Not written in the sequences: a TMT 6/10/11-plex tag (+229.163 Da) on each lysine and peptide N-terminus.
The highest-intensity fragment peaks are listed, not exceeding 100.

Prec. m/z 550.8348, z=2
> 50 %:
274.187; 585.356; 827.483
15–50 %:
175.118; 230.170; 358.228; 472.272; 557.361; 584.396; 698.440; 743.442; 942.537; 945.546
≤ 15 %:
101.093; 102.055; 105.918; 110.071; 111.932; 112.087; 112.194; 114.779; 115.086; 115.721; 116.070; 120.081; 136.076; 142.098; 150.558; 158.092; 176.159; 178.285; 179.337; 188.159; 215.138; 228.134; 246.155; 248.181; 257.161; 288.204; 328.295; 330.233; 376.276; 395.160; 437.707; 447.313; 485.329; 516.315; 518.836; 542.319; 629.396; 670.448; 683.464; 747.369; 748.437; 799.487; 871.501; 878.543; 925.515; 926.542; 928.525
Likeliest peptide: QNLIEVR
Posterior probability: 95%
Modified residues: only the fixed ones | Calculated mass: 1099.6552 Da | Error: -0.2 ppm | Matched intensity: 69% | Bond coverage: 6 of 6 | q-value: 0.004 | Protein match: Sulfide:quinone oxidoreductase, mitochondrial (SQOR, A0A8C0RIL1) | Residues: 261-267 | Taxon: Canis lupus
Explained peaks: 102.06 imm. E, 112.09 imm. R-NH3, 158.09 y1-NH3, 175.12 y1, 228.13 NL internal, 230.17 cleaved tag, 257.16 y2-NH3, 274.19 y2, 330.23 a1, 358.23 b1, 472.27 b2, 516.32 y4, 542.32 precursor-NH3²⁺, 557.36 a3, 585.36 b3, 629.40 y5, 670.45 a4, 698.44 b4, 743.44 y6, 799.49 a5, 827.48 b5, 926.54 b6

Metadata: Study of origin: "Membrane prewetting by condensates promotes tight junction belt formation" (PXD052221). organism=Canis lupus familiaris. Digestion protease: trypsin. Instrument: Orbitrap Fusion Lumos.